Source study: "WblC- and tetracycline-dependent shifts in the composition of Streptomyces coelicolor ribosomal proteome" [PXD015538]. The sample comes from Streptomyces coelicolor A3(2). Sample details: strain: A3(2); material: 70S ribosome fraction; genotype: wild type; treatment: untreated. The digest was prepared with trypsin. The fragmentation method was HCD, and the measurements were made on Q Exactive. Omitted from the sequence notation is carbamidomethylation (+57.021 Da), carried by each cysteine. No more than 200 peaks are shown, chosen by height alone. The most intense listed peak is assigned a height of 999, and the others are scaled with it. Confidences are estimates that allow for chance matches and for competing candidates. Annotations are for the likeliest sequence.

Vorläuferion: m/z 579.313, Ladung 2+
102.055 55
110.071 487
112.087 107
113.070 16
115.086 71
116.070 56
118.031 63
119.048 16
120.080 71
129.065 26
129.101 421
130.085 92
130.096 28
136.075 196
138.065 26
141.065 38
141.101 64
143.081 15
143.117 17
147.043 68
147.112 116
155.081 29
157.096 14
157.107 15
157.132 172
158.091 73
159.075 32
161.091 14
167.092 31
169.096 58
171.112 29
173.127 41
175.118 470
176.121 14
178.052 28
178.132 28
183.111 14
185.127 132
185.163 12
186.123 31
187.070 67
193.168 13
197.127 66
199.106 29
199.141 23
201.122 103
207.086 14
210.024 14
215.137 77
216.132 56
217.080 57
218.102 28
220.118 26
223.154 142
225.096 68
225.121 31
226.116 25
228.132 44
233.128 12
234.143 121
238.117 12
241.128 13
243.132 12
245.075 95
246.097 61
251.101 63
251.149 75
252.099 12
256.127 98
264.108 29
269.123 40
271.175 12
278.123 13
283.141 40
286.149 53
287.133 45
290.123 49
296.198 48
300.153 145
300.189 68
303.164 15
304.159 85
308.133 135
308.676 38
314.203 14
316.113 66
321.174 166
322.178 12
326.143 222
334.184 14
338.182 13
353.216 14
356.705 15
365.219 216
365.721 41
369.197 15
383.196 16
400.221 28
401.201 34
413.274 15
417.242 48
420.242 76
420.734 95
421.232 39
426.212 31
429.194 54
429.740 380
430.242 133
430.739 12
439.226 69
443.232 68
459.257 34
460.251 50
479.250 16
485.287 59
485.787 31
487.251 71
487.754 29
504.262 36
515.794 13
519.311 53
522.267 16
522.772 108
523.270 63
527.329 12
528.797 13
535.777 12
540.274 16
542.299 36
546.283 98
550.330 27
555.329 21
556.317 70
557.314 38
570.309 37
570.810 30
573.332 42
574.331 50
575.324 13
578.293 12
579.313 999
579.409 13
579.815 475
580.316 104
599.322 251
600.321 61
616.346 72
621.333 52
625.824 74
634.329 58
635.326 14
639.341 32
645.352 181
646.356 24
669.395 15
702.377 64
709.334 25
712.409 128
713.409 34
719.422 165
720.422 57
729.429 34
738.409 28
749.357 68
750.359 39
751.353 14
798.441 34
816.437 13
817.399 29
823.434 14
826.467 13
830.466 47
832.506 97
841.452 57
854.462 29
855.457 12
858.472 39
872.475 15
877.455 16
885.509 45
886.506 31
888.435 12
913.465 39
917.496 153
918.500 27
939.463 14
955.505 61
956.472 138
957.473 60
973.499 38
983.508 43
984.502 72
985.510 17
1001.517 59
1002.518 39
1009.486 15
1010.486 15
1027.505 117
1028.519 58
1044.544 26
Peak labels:
mz,ion
175.118,y1+ +R
304.159,y2+ +E
616.346,y5+ +GVR
308.676,y5++
729.429,y6+ +L
365.219,y6++
858.472,y7+ +E
429.740,y7++
973.499,y8+ +D
487.251,y8++
1044.544,y9+ +A
522.772,y9++
185.127,b2+ +IA
300.153,b3+ +D
429.194,b4+ +E
854.462,b8+
983.508,b9+ +E
157.107,y1-H2O+
158.091,y1-NH3+
286.149,y2-H2O+
287.133,y2-NH3+
443.232,y3-NH3+
542.299,y4-NH3+
599.322,y5-NH3+
712.409,y6-NH3+
356.705,y6-NH3++
841.452,y7-NH3+
420.734,y7-H2O++
956.472,y8-NH3+
1027.505,y9-NH3+
157.132,a2+
401.201,a4+
826.467,a8+
570.309,prec-H2O++
579.313,prec++
316.113,internal ADE
102.055,Imm-E
112.087,Imm-R-NH3
176.121,y1+ isotope
365.721,y6++ isotope
421.232,y7-H2O++ isotope
430.242,y7++ isotope
430.739,y7++ 2nd isotope
487.754,y8++ isotope
523.270,y9++ isotope
570.810,prec-H2O++ isotope
579.815,prec++ isotope
580.316,prec++ 2nd isotope
600.321,y5-NH3+ isotope
713.409,y6-NH3+ isotope
957.473,y8-NH3+ isotope
Assignment: IADELGVRER - 99%
Elemental formula: C48H84N16O17
Matched intensity: 43%
Cleavages seen: 7 of 9
Protein: Transcriptional accessory protein (SCO6743, Q9X7P9)
Position in protein: 13-22
Organism: Streptomyces coelicolor
Residues whose order the peaks leave open: G6-R8
Apparently also in the isolation window: TSHITVVVSSK (2+), giving y1+ 147.112, y2+ 234.143, y3+ 321.174, b3+ 326.143, y4+ 420.242, b4+ 439.226, y5+ 519.311, b5+ 540.274, b6+ 639.341, y7+ 719.422, b7+ 738.409, y8+ 832.506